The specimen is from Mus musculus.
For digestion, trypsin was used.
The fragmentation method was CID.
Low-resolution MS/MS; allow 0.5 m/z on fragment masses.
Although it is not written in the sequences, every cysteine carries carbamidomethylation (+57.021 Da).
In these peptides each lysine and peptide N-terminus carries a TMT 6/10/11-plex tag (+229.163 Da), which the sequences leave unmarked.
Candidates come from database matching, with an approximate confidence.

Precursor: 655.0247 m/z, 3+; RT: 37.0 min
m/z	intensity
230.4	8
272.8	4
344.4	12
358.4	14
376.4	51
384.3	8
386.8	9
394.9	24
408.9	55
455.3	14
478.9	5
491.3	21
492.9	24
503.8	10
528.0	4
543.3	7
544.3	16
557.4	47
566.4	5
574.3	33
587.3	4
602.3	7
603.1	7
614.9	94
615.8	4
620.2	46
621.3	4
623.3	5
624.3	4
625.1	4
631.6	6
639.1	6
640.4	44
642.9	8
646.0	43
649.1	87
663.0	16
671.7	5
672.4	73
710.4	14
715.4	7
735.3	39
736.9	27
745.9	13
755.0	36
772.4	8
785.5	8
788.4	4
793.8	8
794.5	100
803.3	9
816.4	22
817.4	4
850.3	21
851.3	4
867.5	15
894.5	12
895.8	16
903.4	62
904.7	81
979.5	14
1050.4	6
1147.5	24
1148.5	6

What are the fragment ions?
376.4 (y1 +K) | 491.3 (y2 +D) | 620.2 (y3 +E) | 735.3 (y4 +D) | 850.3 (y5 +D) | 979.5 (y6 +E) | 1050.4 (y7 +A) | 1147.5 (y8 +P) | 574.3 (y8^2) | 587.3 (b1 +K) | 715.4 (b3 +GA) | 358.4 (b3^2) | 816.4 (b4 +T) | 408.9 (b4^2) | 492.9 (b6^2 +PA) | 557.4 (b7^2 +E) | 614.9 (b8^2 +D) | 672.4 (b9^2 +D) | 736.9 (b10^2 +E) | 794.5 (b11^2 +D) | 602.3 (y3-H2O) | 785.5 (b11-H2O^2) | 788.4 (a4) | 649.1 (parent-H2O^3) | 621.3 (y3+i) | 817.4 (b4+i) | 851.3 (y5+i) | 1148.5 (y8+i)

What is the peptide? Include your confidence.
1. KGATPAEDDEDK (99%)

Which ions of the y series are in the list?
y1, y2, y3, y4, y5, y6, y7 and y8.

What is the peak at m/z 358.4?
m/z 358.4 corresponds to b3^2, i.e. the first 3 residues (KGA), charge 2+.

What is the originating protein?
Elongation factor 1-delta (Eef1d, P57776), residues 144 to 155.

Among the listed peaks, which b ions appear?
b1, b3, b4, b6, b7, b8, b9, b10 and b11.